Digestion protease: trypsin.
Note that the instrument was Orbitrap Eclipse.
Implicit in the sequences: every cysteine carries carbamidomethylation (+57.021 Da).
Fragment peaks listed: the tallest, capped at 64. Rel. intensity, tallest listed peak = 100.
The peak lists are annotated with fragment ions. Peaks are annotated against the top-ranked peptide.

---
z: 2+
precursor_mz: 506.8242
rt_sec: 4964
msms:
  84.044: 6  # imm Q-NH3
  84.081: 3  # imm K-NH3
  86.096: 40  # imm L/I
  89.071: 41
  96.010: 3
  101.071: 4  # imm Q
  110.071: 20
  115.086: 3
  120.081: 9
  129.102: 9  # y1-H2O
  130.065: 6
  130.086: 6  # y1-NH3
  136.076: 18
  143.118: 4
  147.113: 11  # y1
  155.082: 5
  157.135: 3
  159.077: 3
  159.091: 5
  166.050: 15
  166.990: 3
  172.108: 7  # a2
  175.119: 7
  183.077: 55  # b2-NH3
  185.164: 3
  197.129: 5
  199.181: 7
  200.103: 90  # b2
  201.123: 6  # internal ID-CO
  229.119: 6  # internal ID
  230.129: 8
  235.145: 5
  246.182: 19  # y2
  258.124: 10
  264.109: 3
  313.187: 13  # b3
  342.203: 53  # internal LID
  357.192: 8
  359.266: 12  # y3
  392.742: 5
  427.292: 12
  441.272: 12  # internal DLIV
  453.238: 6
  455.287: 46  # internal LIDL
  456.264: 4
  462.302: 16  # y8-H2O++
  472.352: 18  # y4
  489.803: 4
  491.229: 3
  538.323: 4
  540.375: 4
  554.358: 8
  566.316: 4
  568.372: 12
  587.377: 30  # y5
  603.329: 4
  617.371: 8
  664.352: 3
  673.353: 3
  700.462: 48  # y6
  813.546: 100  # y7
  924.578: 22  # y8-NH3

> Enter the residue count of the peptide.
It contains 9 residues.

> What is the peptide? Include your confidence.
1. AQLIDLIVK (near certain, 99%)